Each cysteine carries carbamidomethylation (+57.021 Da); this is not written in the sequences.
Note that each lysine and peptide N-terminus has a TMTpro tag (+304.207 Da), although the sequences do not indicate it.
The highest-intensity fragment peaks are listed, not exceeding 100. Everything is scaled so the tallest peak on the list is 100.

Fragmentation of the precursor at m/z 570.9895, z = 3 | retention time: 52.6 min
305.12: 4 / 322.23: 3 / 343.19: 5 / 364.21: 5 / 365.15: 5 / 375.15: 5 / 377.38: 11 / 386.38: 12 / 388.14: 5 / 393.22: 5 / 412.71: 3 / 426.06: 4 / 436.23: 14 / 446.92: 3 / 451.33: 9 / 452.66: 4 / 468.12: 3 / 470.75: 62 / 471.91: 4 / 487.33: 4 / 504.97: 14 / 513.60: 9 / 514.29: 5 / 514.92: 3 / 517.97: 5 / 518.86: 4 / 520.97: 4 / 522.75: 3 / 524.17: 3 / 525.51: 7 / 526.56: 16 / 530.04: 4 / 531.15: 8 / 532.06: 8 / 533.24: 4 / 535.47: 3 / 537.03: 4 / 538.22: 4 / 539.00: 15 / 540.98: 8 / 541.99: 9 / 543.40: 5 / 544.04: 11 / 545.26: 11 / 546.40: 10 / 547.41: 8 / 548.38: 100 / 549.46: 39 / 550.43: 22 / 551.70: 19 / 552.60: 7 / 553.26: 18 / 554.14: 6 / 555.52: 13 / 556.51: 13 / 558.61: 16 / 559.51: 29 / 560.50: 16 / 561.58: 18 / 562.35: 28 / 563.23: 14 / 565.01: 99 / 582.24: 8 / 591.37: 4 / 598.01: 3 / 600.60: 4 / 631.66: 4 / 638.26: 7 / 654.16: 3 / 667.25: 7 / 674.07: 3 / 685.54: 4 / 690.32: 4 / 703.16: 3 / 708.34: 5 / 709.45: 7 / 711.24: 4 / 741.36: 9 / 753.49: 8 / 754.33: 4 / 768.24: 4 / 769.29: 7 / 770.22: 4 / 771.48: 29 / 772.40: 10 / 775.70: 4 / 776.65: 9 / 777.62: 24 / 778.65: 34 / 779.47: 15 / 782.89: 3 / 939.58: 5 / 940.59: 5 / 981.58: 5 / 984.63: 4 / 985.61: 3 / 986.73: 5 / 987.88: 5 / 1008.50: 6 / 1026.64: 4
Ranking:
1) MHPTPASHPK | almost certain
Modified residues: only the fixed ones | Chemical formula: C64[13C]14H125N17[15N]4O19S | Matched intensity: 38% | Backbone bonds with an ion: 6 of 9 | Protein match: Synergin gamma (SYNRG, Q9UMZ2)
Annotated peaks:
386.38: b(4)²⁺
436.23: b(1)
451.33: y(1)
470.75: y(6)²⁺ or b(6)²⁺
504.97: b(7)-H2O²⁺
545.26: a(2)
548.38: y(2)
549.46: y(2) isotope
565.01: p-H2O³⁺
685.54: y(3)
753.49: b(4)-H2O
754.33: b(4)-H2O isotope
771.48: b(4)
939.58: b(6)
1026.64: b(7)

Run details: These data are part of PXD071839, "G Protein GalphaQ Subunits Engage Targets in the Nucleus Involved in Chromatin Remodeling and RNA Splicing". Biological source: Homo sapiens. Sample details: strain: HEK293A; material: cells; extract: streptavidin pulldown of biotinylated proteins; multiplexed conditions: Galphaq(Q209L)-TurboID, Galphaq(wild type)-TurboID, TurboID-CaaX control. For digestion, trypsin was used. Fragmentation by CID; spectra measured on Orbitrap Fusion. Fragments were measured at unit resolution, so match them within 0.5 m/z.